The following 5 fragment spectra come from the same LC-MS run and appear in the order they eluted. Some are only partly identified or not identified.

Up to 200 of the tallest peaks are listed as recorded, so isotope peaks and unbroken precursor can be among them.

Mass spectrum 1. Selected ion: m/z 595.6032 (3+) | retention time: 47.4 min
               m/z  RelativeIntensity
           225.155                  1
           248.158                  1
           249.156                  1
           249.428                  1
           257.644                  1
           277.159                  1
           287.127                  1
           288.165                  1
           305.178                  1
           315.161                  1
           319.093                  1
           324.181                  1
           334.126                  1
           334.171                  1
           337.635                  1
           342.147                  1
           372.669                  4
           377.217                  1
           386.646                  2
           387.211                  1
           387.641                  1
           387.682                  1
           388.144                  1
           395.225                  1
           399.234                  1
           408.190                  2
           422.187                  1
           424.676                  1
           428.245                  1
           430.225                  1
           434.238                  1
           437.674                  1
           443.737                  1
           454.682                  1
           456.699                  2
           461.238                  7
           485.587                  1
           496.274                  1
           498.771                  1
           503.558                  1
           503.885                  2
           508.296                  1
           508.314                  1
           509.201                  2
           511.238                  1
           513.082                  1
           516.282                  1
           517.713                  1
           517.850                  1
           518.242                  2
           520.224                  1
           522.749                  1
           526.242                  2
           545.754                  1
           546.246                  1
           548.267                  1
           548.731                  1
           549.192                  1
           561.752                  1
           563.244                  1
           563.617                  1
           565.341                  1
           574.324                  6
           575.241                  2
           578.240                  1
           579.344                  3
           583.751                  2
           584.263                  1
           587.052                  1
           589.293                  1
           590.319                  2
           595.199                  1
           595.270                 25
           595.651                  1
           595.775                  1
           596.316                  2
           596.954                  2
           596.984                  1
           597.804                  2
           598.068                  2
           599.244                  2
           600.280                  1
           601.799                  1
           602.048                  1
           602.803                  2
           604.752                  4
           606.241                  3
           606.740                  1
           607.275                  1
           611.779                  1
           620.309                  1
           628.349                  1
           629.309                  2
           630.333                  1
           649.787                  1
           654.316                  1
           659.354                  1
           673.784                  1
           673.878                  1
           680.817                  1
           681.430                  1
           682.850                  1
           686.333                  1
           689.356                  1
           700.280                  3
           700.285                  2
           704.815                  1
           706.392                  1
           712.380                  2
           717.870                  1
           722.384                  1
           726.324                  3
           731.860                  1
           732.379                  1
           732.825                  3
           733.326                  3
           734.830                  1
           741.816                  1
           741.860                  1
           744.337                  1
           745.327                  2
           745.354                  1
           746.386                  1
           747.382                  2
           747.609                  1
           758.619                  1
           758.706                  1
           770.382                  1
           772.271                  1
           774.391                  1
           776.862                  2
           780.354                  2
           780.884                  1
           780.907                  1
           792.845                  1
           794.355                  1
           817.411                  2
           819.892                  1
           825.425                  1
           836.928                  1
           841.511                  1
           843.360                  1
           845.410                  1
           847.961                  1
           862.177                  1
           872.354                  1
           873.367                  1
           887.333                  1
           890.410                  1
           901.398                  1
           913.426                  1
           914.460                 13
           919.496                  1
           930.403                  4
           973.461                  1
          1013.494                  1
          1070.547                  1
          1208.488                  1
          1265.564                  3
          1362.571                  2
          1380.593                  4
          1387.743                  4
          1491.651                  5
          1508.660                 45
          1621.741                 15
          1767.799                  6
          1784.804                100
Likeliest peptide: YIGADVDVPAGDIGTGAR + a calcium ion in place of two protons (+37.947 Da) (site open)
Confidence: 90%
Ions assigned: 461.238 is y5; 574.324 is y6; 689.356 is y7; 746.386 is y8; 817.411 is y9; 914.460 is y10; 583.751 is y12 2+; 1265.564 is y13; 1380.593 is y14; 726.324 is y15 2+; 1508.660 is y16; 503.558 is y16 3+; 1621.741 is y17; 277.159 is b2; 334.171 is b3; 772.271 is b7; 575.241 is y12-NH3 2+; 1362.571 is y14-H2O; 1491.651 is y16-NH3; 249.156 is a2; 1784.804 is p

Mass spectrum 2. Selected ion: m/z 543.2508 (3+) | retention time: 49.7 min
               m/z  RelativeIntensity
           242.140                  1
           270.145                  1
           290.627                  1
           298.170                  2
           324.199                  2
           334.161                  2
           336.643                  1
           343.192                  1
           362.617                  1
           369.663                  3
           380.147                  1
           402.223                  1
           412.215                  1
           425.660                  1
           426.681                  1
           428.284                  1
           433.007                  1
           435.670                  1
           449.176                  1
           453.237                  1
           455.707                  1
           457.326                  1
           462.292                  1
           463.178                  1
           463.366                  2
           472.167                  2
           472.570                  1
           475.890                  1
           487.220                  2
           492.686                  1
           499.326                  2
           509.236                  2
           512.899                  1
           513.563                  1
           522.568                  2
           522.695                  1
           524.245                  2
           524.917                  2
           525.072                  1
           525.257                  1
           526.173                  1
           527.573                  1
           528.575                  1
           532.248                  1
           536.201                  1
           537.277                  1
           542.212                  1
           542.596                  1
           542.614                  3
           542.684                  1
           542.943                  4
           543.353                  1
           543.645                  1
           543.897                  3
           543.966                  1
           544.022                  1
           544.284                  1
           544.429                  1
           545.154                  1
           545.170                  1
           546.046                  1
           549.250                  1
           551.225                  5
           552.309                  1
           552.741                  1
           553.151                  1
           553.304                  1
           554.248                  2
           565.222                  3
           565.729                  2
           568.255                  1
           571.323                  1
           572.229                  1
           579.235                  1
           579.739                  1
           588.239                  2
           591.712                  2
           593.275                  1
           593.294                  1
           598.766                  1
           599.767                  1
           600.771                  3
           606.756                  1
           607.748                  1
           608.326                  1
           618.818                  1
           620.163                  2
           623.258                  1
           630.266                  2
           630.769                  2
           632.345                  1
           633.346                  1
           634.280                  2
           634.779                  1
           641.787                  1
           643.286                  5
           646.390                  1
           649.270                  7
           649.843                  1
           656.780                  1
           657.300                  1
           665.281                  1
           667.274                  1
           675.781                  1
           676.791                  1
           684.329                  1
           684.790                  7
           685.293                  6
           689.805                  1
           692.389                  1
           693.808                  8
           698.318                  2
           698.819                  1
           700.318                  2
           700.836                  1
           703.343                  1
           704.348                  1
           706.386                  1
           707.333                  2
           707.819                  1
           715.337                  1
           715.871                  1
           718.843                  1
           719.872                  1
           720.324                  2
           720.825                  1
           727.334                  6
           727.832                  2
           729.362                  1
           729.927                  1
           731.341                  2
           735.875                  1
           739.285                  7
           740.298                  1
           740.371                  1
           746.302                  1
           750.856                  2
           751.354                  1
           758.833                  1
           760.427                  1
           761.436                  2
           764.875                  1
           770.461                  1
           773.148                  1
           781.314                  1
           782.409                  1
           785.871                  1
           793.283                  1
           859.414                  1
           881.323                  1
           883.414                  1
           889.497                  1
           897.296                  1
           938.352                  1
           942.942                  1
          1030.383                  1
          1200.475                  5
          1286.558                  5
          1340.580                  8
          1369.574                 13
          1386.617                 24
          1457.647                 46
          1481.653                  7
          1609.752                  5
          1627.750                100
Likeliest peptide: GLATSVGDEGGFAPALK plus a calcium ion in place of two protons (+37.947 Da), site not determined
Confidence: 90%
Ions assigned: 428.284 is y4; 499.326 is y5; 646.390 is y6; 760.427 is y8; 643.286 is y13 2+; 1386.617 is y14; 693.808 is y14 2+; 1457.647 is y15; 785.871 is y16 2+; 524.245 is y16 3+; 343.192 is b4; 739.285 is b8; 1200.475 is b13; 1481.653 is b16; 634.280 is y13-H2O 2+; 1369.574 is y14-NH3; 720.324 is y15-H2O 2+; 412.215 is b5-H2O; 1627.750 is p; 634.779 is y13-H2O 2+ isotope; 720.825 is y15-H2O 2+ isotope

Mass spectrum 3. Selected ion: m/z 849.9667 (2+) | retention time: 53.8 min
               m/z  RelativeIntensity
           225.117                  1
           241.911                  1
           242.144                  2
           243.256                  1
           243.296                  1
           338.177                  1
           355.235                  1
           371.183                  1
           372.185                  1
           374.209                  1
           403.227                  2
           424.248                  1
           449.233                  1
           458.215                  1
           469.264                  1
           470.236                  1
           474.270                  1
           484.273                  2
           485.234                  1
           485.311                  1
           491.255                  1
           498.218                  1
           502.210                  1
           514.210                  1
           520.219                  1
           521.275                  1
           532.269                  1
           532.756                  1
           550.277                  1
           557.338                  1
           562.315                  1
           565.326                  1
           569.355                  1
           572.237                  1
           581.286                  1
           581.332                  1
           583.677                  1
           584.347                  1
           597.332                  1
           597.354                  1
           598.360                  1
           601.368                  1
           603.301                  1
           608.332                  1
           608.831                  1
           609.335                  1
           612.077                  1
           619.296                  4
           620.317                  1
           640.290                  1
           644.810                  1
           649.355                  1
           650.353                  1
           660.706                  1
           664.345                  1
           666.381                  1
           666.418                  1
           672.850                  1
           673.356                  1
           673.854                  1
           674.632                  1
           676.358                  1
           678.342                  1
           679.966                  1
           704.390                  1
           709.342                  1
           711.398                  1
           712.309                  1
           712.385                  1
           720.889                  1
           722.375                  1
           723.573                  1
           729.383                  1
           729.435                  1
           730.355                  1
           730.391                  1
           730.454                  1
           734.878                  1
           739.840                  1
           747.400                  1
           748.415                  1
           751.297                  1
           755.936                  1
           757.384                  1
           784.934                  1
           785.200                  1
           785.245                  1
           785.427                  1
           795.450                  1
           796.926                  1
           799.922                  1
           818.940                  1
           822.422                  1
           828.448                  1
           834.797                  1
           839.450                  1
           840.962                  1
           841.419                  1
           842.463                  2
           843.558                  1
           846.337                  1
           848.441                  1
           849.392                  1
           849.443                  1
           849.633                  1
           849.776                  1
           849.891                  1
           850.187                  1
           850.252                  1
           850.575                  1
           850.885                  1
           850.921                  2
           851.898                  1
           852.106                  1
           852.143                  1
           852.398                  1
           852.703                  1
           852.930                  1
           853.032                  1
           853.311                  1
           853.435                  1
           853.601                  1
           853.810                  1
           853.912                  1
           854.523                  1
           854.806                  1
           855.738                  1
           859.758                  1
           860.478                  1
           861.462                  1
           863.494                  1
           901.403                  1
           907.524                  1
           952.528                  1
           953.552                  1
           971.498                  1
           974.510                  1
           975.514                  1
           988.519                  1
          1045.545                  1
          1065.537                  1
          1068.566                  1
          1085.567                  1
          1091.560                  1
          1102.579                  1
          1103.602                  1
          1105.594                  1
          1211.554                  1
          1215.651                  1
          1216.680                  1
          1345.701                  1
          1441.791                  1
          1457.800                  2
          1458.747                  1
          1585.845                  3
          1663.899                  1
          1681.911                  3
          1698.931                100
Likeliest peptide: IQLELNQVK(+14.02)SEIDR
Confidence: 15%
Competing matches: IQLE(+14.02)LNQVKSEIDR 10%
The site of the modification is ambiguous.
Ions assigned for the leading candidate: 403.227 is y3; 532.269 is y4; 619.296 is y5; 860.478 is y7; 1102.579 is y9; 1215.651 is y10; 608.332 is y10 2+; 672.850 is y11 2+; 1457.800 is y12; 1585.845 is y13; 355.235 is b3; 484.273 is b4; 597.354 is b5; 711.398 is b6; 839.450 is b7; 842.463 is y7-H2O; 971.498 is y8-NH3; 664.345 is y11-NH3 2+; 720.889 is y12-NH3 2+; 822.422 is b7-NH3; 840.962 is p-H2O 2+; 1698.931 is p; 598.360 is b5 isotope; 608.831 is y10 2+ isotope

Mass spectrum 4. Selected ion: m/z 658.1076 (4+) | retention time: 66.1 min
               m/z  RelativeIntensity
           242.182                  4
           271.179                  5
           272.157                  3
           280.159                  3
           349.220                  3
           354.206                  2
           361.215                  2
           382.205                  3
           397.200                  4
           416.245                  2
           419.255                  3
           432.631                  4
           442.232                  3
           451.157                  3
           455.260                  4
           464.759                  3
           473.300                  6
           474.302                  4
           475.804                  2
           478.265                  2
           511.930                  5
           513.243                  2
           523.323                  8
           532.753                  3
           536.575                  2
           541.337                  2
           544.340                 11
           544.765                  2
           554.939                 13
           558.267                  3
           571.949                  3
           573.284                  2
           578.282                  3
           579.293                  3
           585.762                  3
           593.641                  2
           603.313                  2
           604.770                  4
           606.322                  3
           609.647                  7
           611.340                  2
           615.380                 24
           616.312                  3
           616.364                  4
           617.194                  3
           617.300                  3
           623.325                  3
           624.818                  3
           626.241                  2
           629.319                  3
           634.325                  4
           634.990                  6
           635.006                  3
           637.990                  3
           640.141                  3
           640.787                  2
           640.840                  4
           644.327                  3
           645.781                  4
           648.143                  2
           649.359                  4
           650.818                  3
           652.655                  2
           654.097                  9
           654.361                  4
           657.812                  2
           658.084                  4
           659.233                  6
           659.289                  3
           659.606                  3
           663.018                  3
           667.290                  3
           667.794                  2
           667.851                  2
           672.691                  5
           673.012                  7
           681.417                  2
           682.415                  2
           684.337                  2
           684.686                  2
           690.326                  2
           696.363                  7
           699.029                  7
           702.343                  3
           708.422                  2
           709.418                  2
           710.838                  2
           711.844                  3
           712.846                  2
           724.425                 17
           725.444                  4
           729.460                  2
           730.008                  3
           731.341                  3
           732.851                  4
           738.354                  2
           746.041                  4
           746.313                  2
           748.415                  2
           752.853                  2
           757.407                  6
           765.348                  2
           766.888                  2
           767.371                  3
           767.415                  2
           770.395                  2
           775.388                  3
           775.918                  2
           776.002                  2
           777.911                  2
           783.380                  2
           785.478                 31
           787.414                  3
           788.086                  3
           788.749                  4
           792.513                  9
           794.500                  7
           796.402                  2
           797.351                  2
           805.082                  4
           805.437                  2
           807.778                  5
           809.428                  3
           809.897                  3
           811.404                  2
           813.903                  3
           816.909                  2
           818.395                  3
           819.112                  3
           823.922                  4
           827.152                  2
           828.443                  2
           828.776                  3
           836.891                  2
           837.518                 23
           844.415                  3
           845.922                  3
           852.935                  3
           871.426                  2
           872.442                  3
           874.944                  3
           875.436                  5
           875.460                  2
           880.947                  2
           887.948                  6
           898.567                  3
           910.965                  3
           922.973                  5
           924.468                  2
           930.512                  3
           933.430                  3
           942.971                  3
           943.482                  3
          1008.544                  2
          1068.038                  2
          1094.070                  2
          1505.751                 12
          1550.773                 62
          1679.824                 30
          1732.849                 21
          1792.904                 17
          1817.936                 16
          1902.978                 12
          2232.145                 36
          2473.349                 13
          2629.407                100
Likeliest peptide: GVLKPGATIIEPTSGNTGIGLAAIAAAK and a calcium ion in place of two protons (+37.947 Da), position not fixed by the fragments
Confidence: 40%
Ions assigned: 473.300 is y5; 544.340 is y6; 615.380 is y7; 785.478 is y9; 898.567 is y10; 1679.824 is y18; 1792.904 is y19; 1068.038 is y23 2+; 2232.145 is y24; 787.414 is y25 3+; 2473.349 is y26; 724.425 is b8; 837.518 is b9; 419.255 is b9 2+; 475.804 is b10 2+; 922.973 is b19 2+; 272.157 is y3-NH3; 649.359 is y15-NH3 2+; 748.415 is y17-NH3 2+; 887.948 is y19-H2O 2+; 354.206 is b8-NH3 2+; 942.971 is b20-NH3 2+; 242.182 is a3; 2629.407 is p; 474.302 is y5 isotope

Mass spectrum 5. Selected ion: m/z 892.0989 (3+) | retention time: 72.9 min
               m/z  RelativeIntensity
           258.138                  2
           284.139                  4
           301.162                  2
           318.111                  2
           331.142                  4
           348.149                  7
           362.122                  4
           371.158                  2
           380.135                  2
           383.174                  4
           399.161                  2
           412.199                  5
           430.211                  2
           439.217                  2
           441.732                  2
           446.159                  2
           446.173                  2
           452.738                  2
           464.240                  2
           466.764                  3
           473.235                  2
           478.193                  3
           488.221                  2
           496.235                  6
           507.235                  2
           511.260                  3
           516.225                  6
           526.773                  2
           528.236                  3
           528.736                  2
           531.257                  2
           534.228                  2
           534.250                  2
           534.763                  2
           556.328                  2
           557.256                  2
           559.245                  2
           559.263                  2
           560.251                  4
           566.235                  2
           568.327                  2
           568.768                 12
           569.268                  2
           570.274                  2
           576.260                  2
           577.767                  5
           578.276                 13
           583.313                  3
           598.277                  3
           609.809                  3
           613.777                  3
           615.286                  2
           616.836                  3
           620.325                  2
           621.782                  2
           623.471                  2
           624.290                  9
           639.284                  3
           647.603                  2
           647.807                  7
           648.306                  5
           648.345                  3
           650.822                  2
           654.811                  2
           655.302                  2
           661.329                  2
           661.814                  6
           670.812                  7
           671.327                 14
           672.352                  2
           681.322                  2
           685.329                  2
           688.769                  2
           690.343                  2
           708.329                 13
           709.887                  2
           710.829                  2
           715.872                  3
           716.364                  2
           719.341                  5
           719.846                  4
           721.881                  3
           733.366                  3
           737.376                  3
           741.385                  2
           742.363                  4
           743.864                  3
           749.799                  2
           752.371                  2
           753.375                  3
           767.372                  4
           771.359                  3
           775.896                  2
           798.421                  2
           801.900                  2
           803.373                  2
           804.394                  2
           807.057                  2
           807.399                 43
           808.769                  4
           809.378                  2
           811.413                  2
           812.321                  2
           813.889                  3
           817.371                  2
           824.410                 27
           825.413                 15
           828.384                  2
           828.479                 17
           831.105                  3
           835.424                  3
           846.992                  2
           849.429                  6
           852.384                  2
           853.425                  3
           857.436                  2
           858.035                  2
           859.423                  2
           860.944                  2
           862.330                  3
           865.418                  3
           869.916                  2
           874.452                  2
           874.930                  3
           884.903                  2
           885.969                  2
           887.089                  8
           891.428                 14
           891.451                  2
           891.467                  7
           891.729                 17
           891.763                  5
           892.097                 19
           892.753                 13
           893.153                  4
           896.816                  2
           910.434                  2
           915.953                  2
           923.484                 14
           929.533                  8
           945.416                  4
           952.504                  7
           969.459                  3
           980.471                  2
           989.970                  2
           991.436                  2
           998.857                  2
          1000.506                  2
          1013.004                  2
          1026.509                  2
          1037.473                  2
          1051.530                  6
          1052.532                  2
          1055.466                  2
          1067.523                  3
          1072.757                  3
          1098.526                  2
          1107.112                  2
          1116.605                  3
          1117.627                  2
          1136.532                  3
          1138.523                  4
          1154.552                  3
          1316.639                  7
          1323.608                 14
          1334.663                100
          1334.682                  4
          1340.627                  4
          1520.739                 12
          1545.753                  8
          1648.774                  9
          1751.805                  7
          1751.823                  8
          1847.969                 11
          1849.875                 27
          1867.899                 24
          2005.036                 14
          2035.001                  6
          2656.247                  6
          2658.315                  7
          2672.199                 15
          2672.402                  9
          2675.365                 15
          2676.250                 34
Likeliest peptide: VVHGEDAVPYSWPWQVSLQYE(+57.02)K
Confidence: 70%
Ions assigned: 496.235 is y3; 624.290 is y4; 737.376 is y5; 824.410 is y6; 923.484 is y7; 1051.530 is y8; 1334.682 is y10; 1520.739 is y11; 804.394 is y12 2+; 1867.899 is y14; 708.329 is b7; 807.399 is b8; 1067.523 is b10; 534.250 is b10 2+; 1154.552 is b11; 577.767 is b11 2+; 1340.627 is b12; 670.812 is b12 2+; 719.341 is b13 2+; 1751.823 is b15; 969.459 is b17 2+; 1316.639 is y10-H2O; 752.371 is y11-NH3 2+; 1849.875 is y14-H2O; 1136.532 is b11-H2O; 568.768 is b11-H2O 2+; 661.814 is b12-H2O 2+; 803.373 is b14-H2O 2+; 892.097 is p 3+; 412.199 is int PWQ; 478.193 is int QYE(+57.02); 598.277 is int WPWQ; 569.268 is b11-H2O 2+ isotope; 719.846 is b13 2+ isotope; 825.413 is y6 isotope; 1052.532 is y8 isotope

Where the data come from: The protease here was trypsin.